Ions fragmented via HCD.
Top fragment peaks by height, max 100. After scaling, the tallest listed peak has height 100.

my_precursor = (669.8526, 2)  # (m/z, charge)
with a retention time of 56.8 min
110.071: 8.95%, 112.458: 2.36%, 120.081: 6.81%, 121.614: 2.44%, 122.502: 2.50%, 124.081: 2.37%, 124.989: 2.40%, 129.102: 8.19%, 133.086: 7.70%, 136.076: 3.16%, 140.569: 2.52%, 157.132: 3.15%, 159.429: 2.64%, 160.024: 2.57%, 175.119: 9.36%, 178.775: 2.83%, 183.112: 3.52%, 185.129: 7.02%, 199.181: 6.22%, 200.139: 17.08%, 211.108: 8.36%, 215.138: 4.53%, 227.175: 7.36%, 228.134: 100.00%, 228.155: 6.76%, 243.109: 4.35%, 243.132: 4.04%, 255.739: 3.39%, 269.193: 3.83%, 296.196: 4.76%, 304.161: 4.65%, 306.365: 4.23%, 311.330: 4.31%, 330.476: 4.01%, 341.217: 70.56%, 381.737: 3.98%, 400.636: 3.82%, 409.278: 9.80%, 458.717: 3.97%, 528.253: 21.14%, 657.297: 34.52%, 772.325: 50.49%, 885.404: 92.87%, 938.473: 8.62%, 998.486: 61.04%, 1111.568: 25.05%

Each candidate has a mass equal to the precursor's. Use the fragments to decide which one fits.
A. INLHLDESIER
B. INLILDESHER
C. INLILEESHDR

Answer: B

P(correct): 99%
Fragment annotation: {"110.071": "H immonium", "175.119": "y1", "199.181": "internal-LI-CO", "200.139": "a2", "211.108": "b2-NH3", "227.175": "internal-LI", "228.134": "b2", "304.161": "y2", "341.217": "b3", "528.253": "y4", "657.297": "y5", "772.325": "y6", "885.404": "y7", "998.486": "y8", "1111.568": "y9"}